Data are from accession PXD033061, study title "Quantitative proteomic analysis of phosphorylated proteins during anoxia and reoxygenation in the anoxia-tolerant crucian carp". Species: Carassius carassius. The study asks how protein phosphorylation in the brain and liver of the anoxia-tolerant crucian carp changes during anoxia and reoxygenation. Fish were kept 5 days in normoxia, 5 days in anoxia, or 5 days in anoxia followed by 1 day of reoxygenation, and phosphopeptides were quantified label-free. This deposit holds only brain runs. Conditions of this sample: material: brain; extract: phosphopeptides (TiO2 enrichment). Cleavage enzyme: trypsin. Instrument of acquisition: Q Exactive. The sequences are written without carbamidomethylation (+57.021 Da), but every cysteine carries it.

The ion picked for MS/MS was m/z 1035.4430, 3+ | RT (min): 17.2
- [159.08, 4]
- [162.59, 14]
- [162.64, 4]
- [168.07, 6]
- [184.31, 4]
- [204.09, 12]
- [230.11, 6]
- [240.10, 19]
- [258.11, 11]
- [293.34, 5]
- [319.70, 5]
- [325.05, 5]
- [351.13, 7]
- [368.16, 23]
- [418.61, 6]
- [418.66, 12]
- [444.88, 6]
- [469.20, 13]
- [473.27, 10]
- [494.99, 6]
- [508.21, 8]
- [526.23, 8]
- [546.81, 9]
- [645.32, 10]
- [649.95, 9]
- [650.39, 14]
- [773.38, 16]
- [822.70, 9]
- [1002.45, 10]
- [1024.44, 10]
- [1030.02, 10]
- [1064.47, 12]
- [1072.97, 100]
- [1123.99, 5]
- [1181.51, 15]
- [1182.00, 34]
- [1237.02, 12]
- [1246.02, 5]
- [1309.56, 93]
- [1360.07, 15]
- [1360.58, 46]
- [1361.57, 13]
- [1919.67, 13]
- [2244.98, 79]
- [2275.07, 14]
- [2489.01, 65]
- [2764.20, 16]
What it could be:
1) EQQTGAEDTPGEEQDKGSSQNDQGDTAGPK [fairly high]
PTMs: none
Elemental formula: C121H190N38O58
Precursor error: -0.5 ppm
Matched intensity: 49%
Protein: Uncharacterized protein DDB_G0283697-like (LOC113114838, A0A6P6QW16)
Residues whose order the peaks leave open: E1-Q2, G5-T9, G11-Q20, N21-D22, G24-D25, T26-K30
Fragment matches: 159.08 is TG internal | 230.11 is a2 | 240.10 is b2-H2O | 258.11 is b2 | 368.16 is b3-H2O | 469.20 is b4-H2O | 473.27 is y5 | 526.23 is b5-H2O | 645.32 is y7 | 773.38 is y8 | 1002.45 is y10 | 1024.44 is y20 2+ | 1072.97 is y21 2+ | 1237.02 is y24-NH3 2+ | 1309.56 is y26 2+ | 1360.07 is y27 2+ | 1360.58 is y27 2+ 13C